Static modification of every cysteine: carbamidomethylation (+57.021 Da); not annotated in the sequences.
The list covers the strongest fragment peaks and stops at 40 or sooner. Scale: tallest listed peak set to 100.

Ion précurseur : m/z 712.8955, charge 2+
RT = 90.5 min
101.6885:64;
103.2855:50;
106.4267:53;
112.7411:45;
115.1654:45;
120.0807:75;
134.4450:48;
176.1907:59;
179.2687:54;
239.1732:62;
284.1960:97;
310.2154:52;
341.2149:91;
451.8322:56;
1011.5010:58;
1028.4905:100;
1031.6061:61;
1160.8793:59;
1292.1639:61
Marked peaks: -
Interpretation: unknown

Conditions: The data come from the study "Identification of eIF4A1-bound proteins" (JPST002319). Organism: Homo sapiens. Experimental condition: strain: HEK293; material: cells; extract: streptavidin pulldown; silac mix: light naive cells vs heavy SBP-tagged eIF4A1-expressing cells. Proteolysis was carried out with trypsin. Measurements were performed with Q Exactive as the instrument.